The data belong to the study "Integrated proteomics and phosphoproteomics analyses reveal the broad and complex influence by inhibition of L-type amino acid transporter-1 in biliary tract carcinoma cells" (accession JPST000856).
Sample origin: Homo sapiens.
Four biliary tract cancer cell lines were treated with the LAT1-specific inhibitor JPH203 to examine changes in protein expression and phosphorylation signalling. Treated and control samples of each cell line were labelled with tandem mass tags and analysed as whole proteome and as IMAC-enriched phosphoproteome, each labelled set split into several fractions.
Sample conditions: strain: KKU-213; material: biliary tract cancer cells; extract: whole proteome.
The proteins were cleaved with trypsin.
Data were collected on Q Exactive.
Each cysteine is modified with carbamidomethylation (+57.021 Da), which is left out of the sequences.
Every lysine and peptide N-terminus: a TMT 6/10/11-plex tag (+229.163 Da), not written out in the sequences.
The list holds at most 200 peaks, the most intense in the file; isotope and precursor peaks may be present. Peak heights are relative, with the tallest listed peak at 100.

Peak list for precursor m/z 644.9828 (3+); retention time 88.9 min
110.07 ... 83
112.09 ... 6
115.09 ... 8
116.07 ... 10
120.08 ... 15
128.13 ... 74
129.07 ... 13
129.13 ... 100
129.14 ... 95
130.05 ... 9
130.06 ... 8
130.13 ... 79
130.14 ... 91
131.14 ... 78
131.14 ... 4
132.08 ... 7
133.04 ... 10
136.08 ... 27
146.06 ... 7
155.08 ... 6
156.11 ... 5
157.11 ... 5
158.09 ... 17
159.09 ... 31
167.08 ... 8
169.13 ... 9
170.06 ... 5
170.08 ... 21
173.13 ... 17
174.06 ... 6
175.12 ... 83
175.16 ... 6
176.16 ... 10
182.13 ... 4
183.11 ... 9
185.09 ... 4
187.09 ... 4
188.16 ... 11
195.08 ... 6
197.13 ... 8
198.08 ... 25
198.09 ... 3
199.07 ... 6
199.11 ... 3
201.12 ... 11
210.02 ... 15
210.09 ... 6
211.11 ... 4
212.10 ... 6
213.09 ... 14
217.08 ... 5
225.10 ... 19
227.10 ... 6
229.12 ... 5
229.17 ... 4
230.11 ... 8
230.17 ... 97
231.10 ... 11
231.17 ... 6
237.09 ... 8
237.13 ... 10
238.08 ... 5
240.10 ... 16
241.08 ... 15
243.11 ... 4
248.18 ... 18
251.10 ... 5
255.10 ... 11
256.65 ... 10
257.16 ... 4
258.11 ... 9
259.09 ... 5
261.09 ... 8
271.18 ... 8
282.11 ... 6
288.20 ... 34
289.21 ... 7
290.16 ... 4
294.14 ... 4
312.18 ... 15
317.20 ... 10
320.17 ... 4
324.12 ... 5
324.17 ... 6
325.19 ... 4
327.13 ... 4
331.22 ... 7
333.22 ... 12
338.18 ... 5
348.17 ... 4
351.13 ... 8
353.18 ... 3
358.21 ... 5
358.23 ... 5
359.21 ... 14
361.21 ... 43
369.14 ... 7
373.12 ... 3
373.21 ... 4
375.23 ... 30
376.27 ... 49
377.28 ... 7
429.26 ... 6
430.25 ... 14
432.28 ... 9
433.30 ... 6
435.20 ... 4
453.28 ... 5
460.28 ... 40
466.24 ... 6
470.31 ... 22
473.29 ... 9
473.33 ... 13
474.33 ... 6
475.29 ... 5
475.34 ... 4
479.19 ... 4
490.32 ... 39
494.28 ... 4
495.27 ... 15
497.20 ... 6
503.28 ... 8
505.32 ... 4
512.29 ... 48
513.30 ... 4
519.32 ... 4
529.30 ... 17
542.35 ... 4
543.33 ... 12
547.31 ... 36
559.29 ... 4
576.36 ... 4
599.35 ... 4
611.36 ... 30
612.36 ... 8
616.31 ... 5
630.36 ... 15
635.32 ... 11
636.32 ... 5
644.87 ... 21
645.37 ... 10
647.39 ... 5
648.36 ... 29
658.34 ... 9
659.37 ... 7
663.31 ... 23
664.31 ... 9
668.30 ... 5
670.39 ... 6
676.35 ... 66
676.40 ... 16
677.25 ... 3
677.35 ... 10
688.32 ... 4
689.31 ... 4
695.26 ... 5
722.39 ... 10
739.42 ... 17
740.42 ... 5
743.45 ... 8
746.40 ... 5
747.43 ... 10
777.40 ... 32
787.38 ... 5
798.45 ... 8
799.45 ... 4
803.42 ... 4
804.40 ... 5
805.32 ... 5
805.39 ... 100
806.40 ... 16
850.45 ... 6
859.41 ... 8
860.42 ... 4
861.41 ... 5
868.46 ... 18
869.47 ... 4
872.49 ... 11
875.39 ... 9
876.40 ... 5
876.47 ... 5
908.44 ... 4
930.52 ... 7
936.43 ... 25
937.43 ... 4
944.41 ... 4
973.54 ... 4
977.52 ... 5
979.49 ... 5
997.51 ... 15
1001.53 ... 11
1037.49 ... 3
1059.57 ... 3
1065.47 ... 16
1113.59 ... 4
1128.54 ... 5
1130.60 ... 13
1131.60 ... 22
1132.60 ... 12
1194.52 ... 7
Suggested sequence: MVSEEMEEQVHSIR
Certainty: confident, 99%
Runners-up: none close
Mods: only the fixed ones
Molecular formula: C77[13C]4H134N21[15N]O28S2
Calculated mass: 1931.9284 Da
Mass error: -0.9 ppm
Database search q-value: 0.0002
Fragment ions: 110.07 = imm H, 112.09 = imm R-NH3, 128.13 = reporter, 129.13 = reporter, 129.14 = reporter, 130.13 = reporter, 130.14 = reporter, 131.14 = reporter, 131.14 = reporter, 157.11 = y1-H2O, 158.09 = y1-NH3, 173.13 = int. SI-CO, 175.12 = y1, 183.11 = int. SI-H2O, 199.07 = int. SE-H2O, 201.12 = int. SI, 217.08 = int. SE, 225.10 = int. HS, 230.11 = int. EQ-CO, 230.17 = intact tag, 231.10 = int. EE-CO, 231.17 = intact tag M+1, 237.13 = int. VH, 240.10 = int. EQ-H2O, 241.08 = int. EE-H2O, 256.65 = y4²⁺, 258.11 = int. EQ, 259.09 = int. EE, 261.09 = int. EM, 271.18 = y2-NH3, 288.20 = y2, 289.21 = y2 M+1, 320.17 = int. HSI-H2O, 324.17 = int. VHS, 333.22 = a1, 338.18 = int. HSI, 358.21 = y3-NH3, 361.21 = b1, 375.23 = y3, 432.28 = a2, 460.28 = b2, 494.28 = y4-H2O, 495.27 = y4-NH3, 512.29 = y4, 513.30 = y4 M+1, 519.32 = a3, 529.30 = b3-H2O, 547.31 = b3, 611.36 = y5, 612.36 = y5 M+1, 648.36 = a4, 658.34 = b4-H2O, 676.35 = b4, 677.35 = b4 M+1, 722.39 = y6-NH3, 739.42 = y6, 740.42 = y6 M+1, 777.40 = a5, 787.38 = b5-H2O, 805.39 = b5, 806.40 = b5 M+1, 850.45 = y7-H2O, 868.46 = y7, 869.47 = y7 M+1, 908.44 = a6, 936.43 = b6, 937.43 = b6 M+1, 979.49 = y8-H2O, 997.51 = y8, 1037.49 = a7, 1065.47 = b7, 1128.54 = y9, 1194.52 = b8